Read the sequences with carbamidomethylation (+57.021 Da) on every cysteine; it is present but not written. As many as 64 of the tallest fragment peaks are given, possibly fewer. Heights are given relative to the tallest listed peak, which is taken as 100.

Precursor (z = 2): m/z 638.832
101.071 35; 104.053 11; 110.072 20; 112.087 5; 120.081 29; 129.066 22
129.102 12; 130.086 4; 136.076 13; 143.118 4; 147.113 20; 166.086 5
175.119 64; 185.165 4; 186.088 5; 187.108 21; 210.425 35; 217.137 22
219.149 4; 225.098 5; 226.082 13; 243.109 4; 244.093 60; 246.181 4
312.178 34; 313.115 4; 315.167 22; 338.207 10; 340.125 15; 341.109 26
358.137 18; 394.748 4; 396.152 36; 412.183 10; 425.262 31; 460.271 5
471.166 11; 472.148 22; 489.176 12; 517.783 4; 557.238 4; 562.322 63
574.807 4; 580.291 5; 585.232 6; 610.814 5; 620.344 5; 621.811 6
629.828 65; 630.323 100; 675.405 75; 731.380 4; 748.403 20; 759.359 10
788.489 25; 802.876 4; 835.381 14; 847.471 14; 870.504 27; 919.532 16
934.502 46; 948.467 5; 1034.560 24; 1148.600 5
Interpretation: QNDMILHLHR
Confidence: 99%
Modified residues: none
Elemental formula: C54H89N19O15S
Matched intensity: 61%
Backbone bonds with an ion: 9 of 9
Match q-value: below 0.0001
Precursor neutral mass: 1275.649 Da
What each peak is:
101.071 35 <a1>; 104.053 11 <imm(M)>; 110.072 20 <imm(H)>; 112.087 5 <imm(R-NH3)>; 120.081 29 <?>; 129.066 22 <?>
129.102 12 <?>; 130.086 4 <?>; 136.076 13 <?>; 143.118 4 <?>; 147.113 20 <?>; 166.086 5 <?>
175.119 64 <y1>; 185.165 4 <?>; 186.088 5 <?>; 187.108 21 <?>; 210.425 35 <?>; 217.137 22 <?>
219.149 4 <?>; 225.098 5 <b2-H2O>; 226.082 13 <b2-NH3>; 243.109 4 <b2>; 244.093 60 <?>; 246.181 4 <?>
312.178 34 <y2>; 313.115 4 <?>; 315.167 22 <?>; 338.207 10 <y5++>; 340.125 15 <b3-H2O>; 341.109 26 <b3-NH3>
358.137 18 <b3>; 394.748 4 <y6++>; 396.152 36 <?>; 412.183 10 <?>; 425.262 31 <y3>; 460.271 5 <y7++>
471.166 11 <b4-H2O>; 472.148 22 <b4-NH3>; 489.176 12 <b4>; 517.783 4 <y8++>; 557.238 4 <?>; 562.322 63 <y4>
574.807 4 <y9++>; 580.291 5 <?>; 585.232 6 <b5-NH3>; 610.814 5 <?>; 620.344 5 <?>; 621.811 6 <?>
629.828 65 <prec-H2O++>; 630.323 100 <prec-NH3++>; 675.405 75 <y5>; 731.380 4 <?>; 748.403 20 <?>; 759.359 10 <?>
788.489 25 <y6>; 802.876 4 <?>; 835.381 14 <b7-NH3>; 847.471 14 <?>; 870.504 27 <?>; 919.532 16 <y7>
934.502 46 <?>; 948.467 5 <b8-NH3>; 1034.560 24 <y8>; 1148.600 5 <y9>

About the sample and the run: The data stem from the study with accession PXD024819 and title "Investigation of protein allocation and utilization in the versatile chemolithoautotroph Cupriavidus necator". This sample is of Cupriavidus necator H16 origin. Experimental condition: strain: H16 (DSM 428); genome: GCA_000009285.2; material: whole cells; setting: chemostat steady state; medium: minimal medium, ammonium limitation (fructose carbon source); dilution rate: 0.25 per hour. Proteins were digested with trypsin. Instrument used: Q Exactive HF. Fragmentation used: HCD.